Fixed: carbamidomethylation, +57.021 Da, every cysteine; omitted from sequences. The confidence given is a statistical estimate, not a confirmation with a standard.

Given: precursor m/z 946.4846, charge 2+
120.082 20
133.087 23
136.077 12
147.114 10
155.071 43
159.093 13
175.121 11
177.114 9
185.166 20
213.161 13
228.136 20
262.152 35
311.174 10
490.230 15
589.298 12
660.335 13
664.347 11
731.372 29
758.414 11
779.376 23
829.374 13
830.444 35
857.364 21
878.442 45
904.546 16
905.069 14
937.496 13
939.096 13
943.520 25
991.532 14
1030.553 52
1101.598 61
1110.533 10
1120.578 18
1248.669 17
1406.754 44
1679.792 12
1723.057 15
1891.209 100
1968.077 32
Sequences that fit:
1. VLSDDNFASIVAAVEEGR | 0.90
Mods: none; Chemical formula: C81H130N22O30; Backbone bonds with an ion: 11 of 17; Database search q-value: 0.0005; Protein match: Sarcoplasmic/endoplasmic reticulum calcium ATPase 3 (ATP2A3, Q93084); Protein positions: 734-751; Protein's organism: Homo sapiens; Precursor neutral mass: 1890.955 Da; Peptide ends: one end was not made by the enzyme; Residues whose order the peaks leave open: V1-L2, S3-N6, E15-G17
Assignments:
1101.598  y11
1030.553  y10
830.444  y8
731.372  y7
943.520  y9
185.166  a2
120.082  imm F
1248.669  y12
490.230  y4
213.161  b2
660.335  y6
1679.792  y16
589.298  y5
175.121  y1

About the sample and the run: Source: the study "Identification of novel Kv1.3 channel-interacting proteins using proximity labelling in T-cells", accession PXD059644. The sample under study is from Homo sapiens. Sample details: strain: Jurkat clone E6-1; material: cells; medium: RPMI-1640 with 10% FBS. Protease: trypsin. Measurements were performed with Q Exactive as the instrument. Fragment m/z values are singly charged equivalents where a charge could be assigned, and as recorded otherwise.